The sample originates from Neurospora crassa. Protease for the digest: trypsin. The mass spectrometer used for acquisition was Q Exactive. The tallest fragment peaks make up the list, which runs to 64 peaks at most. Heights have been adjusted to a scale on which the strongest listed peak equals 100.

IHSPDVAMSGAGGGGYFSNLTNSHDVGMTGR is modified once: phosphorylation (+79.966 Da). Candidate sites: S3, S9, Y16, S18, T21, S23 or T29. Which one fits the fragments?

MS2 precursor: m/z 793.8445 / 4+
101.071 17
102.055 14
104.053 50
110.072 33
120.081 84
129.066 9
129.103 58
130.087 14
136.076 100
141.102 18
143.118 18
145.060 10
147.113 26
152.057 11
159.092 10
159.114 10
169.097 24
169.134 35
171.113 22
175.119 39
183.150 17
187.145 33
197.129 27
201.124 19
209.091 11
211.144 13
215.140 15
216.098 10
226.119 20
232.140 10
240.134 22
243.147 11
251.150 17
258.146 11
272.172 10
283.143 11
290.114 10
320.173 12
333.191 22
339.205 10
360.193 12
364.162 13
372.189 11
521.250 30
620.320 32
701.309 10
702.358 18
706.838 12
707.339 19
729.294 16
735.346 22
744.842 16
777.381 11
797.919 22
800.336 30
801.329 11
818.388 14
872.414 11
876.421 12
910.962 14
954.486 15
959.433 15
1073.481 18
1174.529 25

Putting the modification on S3 matches b6 at 729.294 and b7 at 800.336; putting it on S9 does not. On the basis of b6 at 729.294 and b7 at 800.336, the site that fits is S3, not Y16. The evidence from b6 at 729.294, y14(2+) at 744.842 and b7 at 800.336 fits S3 and not S18. The modified residue is S3: IHS[Phospho]PDVAMSGAGGGGYFSNLTNSHDVGMTGR.

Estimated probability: 0.99
Marked peaks: internal GA-28 at 101.071, M immonium at 104.053, H immonium at 110.072, F immonium at 120.081, internal GA at 129.066, Y immonium at 136.076, internal VA-28 at 143.118, internal SG at 145.060, internal VA at 171.113, y1 at 175.119, internal LT-28 at 187.145, internal LT-18 at 197.129, internal LT at 215.140, internal TN at 216.098, y2 at 232.140, b2 at 251.150, b3-98 at 320.173, y3 at 333.191, y5 at 521.250, y6 at 620.320, b7-98 at 702.358, b6 at 729.294, y7 at 735.346, y14(2+) at 744.842, b7 at 800.336, y15(2+) at 818.388, y8 at 872.414, y9 at 959.433, y10 at 1073.481, y11 at 1174.529